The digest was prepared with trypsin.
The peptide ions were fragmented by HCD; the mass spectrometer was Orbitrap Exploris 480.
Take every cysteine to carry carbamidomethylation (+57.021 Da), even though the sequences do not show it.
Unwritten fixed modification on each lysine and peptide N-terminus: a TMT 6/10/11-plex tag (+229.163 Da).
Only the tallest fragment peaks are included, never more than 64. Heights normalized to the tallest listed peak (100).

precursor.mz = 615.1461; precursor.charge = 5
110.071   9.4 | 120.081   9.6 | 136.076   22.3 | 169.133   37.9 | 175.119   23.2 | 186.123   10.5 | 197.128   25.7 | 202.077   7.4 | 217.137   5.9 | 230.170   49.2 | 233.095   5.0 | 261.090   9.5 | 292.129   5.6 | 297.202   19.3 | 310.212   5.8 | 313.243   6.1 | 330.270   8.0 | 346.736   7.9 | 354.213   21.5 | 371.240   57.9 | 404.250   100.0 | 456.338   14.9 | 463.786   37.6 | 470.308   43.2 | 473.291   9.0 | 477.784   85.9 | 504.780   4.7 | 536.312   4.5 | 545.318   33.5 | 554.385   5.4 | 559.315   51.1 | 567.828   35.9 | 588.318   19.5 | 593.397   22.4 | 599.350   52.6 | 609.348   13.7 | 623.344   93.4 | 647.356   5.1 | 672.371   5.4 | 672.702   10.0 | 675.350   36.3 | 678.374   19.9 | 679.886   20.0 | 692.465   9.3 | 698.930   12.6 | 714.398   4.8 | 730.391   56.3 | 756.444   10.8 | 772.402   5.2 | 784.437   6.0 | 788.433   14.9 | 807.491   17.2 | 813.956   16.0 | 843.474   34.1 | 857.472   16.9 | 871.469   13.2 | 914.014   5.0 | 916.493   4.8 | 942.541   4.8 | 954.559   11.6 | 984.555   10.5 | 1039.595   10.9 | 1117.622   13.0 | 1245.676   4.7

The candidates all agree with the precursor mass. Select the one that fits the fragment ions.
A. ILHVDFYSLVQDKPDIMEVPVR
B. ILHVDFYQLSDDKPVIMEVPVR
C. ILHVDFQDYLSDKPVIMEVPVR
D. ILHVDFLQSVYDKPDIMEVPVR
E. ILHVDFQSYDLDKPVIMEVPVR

ILHVDFYQLSDDKPVIMEVPVR, candidate B.

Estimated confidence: secure, 99%
Explained peaks: 175.119 is y1 +R, 371.240 is y3 +PV, 186.123 is y3++, 470.308 is y4 +V, 599.350 is y5 +E, 730.391 is y6 +M, 843.474 is y7 +I, 942.541 is y8 +V, 1039.595 is y9 +P, 698.930 is y10++ +K, 756.444 is y11++ +D, 813.956 is y12++ +D, 857.472 is y13++ +S, 914.014 is y14++ +L, 456.338 is b2 +IL, 593.397 is b3 +H, 297.202 is b3++, 692.465 is b4 +V, 346.736 is b4++, 807.491 is b5 +D, 404.250 is b5++, 954.559 is b6 +F, 477.784 is b6++, 1117.622 is b7 +Y, 559.315 is b7++, 1245.676 is b8 +Q, 623.344 is b8++, 679.886 is b9++ +L, 678.374 is b13+++, 354.213 is y3-NH3, 714.398 is b10-H2O++, 772.402 is b11-NH3++, 169.133 is internal PV-CO, 197.128 is internal PV, 233.095 is internal ME-CO, 261.090 is internal ME, 292.129 is internal YQ, 310.212 is internal PVI, 473.291 is internal DK, 554.385 is internal KPV, 588.318 is internal DDK, 675.350 is internal SDDK, 110.071 is imm H, 120.081 is imm F, 136.076 is imm Y, 230.170 is whole tag